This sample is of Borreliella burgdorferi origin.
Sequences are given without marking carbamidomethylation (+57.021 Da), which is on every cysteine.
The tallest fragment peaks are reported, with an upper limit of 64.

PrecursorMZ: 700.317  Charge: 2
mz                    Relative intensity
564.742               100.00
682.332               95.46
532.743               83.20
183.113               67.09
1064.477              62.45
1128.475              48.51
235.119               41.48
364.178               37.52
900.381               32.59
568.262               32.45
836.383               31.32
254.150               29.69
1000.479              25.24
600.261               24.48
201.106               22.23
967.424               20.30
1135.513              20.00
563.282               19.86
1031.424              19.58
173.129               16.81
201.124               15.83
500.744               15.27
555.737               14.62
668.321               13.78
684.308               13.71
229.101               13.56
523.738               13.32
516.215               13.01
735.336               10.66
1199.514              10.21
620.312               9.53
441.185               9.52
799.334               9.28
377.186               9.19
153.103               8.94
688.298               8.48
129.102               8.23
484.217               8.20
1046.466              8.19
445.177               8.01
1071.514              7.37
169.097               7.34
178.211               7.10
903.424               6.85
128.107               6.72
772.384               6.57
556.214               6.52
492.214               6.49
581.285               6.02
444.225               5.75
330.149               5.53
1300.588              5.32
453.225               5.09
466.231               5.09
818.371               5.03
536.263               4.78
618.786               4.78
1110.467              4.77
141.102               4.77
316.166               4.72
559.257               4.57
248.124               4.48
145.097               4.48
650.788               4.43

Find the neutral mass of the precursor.
By the relation M = (m/z − 1.00728) × 2, M is 1398.619 Da.

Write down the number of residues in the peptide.
Length: 12 residues.

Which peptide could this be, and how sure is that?
VTAPMTDKDM(ox)M(ox)K
Match confidence: high, 99%

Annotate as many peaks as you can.
y1-H2O	129.102
a2	173.129
b2-H2O	183.113
b2	201.124
b3-H2O	254.150
internal PMT	330.149
y3-CH4SO	377.186
y3	441.185
internal PMTD	445.177
y8-CH4SO++	484.217
y4-CH4SO	492.214
y8++	516.215
y9-CH4SO++	532.743
y9-H2O++	555.737
y4	556.214
y9++	564.742
y10-CH4SO++	568.262
y10++	600.261
y11-CH4SO++	618.786
y5-CH4SO	620.312
y11++	650.788
parent-CH4SO++	668.321
y5	684.308
internal PMTDKD	688.298
y6-CH4SO	735.336
y6	799.334
y7-CH4SO	836.383
y7	900.381
y8-CH4SO	967.424
y8	1031.424
y9-CH4SO	1064.477
y9-H2O	1110.467
y9	1128.475
y10-CH4SO	1135.513
y10	1199.514

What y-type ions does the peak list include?
y3, y4, y5, y6, y7, y8, y9, y10 and y11.

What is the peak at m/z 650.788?
At m/z 650.788: y11++, corresponding to the last 11 residues (TAPMTDKDMMK), charge 2+.

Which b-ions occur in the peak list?
b2.